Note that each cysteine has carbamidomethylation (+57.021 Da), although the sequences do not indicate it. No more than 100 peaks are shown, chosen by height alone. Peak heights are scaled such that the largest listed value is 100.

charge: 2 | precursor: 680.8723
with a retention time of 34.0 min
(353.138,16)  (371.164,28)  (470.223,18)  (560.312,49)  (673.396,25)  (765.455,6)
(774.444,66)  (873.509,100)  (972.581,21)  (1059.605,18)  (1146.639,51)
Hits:
#1 DVSSVVTIGQEVK | 99%
Elemental formula: C58H101N15O22
Mass error: +4.0 ppm
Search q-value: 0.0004
Residues the ladder does not order: D1-V2, G9-K13
Fragment ions:
y8 873.509
y7 774.444
y11 1146.639
y5 560.312
b4-18 371.164
y6 673.396
y9 972.581
b5-18 470.223
y10 1059.605

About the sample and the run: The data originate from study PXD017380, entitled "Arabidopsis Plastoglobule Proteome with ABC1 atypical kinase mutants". The sample under study is from Arabidopsis thaliana. Sample conditions: strain: Col-0; time: 2.5 weeks growth; medium: soil, 16 hour photoperiod. Protein digestion was performed with trypsin. Run on Q Exactive.